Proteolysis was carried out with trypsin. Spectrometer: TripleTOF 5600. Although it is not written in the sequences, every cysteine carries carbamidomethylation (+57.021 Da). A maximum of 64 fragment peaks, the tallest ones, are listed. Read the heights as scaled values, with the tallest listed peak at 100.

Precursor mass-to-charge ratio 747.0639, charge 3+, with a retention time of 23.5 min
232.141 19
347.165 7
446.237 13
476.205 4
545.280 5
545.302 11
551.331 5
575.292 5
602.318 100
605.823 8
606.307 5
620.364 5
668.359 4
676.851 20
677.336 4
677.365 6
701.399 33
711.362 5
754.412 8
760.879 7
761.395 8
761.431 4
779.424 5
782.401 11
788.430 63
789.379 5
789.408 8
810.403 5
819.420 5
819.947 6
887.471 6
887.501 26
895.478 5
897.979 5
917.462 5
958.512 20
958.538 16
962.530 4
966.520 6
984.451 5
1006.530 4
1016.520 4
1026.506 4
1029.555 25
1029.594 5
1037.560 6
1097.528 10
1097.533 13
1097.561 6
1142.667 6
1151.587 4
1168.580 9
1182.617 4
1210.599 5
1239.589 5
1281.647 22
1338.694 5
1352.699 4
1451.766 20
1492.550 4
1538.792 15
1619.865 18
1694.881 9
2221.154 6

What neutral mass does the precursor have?
Applying (m/z − 1.00728) × 3 yields 2238.170 Da.

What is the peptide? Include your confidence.
  LSDPRPLSCAIAAVSVGVVDGR | firm

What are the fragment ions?
232.14 (y2), 347.17 (y3), 446.24 (y4), 545.30 (y5), 602.32 (y6), 701.40 (y7), 788.43 (y8), 887.50 (y9), 958.54 (y10), 1029.56 (y11), 1142.67 (y12), 962.53 (y19++), 779.42 (b7), 1026.51 (b9), 1097.53 (b10), 1210.60 (b11), 605.82 (b11++), 1281.65 (b12), 1352.70 (b13), 676.85 (b13++), 1451.77 (b14), 1538.79 (b15), 819.42 (b16++), 1694.88 (b17), 761.43 (b7-H2O), 668.36 (b13-NH3++), 760.88 (b15-H2O++), 761.40 (b15-NH3++), 1619.87 (b16-H2O), 810.40 (b16-H2O++), 1182.62 (a11), 551.33 (internal PRPLS), 711.36 (internal PRPLSC)

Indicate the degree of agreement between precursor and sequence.
theoretical_mz=747.0670; error=-4.1 ppm.

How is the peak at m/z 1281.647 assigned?
The peak at m/z 1281.647 is the ion b12, which here means the first 12 residues (LSDPRPLSCAIA), charge 1+.

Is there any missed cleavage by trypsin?
There are none.

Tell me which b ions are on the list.
b7, b9, b10, b11, b12, b13, b14, b15, b16 and b17.